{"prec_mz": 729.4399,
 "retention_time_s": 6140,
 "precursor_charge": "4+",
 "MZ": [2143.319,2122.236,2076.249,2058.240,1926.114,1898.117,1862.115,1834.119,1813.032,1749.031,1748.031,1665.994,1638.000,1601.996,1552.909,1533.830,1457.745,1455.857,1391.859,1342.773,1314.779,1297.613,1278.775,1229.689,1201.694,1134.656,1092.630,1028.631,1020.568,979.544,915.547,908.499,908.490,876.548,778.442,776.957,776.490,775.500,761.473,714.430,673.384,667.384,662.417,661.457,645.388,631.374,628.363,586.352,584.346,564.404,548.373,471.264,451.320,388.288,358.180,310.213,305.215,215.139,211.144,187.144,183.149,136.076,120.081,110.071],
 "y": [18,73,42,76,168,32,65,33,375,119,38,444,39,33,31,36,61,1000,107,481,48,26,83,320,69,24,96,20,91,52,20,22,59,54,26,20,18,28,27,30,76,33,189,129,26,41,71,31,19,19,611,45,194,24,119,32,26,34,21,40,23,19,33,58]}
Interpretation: [+304.2071]-ELTLM[+15.9949]ALHIIPLM[+15.9949]LLTINPK[+304.2071] - 0.99
PTMs: a TMTpro tag on the N-terminus, oxidation on M5, oxidation on M13 and a TMTpro tag on K20; Mass error: +0.3 ppm; Cleavages seen: 15 of 19; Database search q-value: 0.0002
Fragment assignments:
y1: 451.320
y2: 548.373
y3: 662.417
y4: 775.500
y5: 876.548
b4: 761.473
b6: 979.544
b7: 1092.630
b8: 1229.689
b9: 1342.773
b10: 1455.857
b11: 1552.909
b11^2: 776.957
b12: 1665.994
b13: 1813.032
b14: 1926.114
y3-NH3: 645.388
b6-CH4SO: 915.547
b7-CH4SO: 1028.631
b9-CH4SO: 1278.775
b10-CH4SO: 1391.859
b12-CH4SO: 1601.996
b13-CH4SO: 1749.031
b14-CH4SO: 1862.115
b16-CH4SO: 2076.249
b16-H2O: 2122.236
a8: 1201.694
a9: 1314.779
a12: 1638.000
a14: 1898.117
internal IP-CO: 183.149
internal LT-CO: 187.144
internal IP: 211.144
internal LT: 215.139
internal PLM[+15.9949]: 358.180
internal IPLM[+15.9949]: 471.264
internal PLM[+15.9949]LL: 584.346
H immonium: 110.071
cleaved tag: 305.215

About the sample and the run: The sample under study is from Rattus norvegicus. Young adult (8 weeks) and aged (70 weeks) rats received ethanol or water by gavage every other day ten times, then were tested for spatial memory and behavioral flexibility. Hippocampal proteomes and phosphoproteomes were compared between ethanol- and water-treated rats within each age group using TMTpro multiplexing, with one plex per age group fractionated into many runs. Protease used: trypsin. Instrument for these spectra: Q Exactive HF.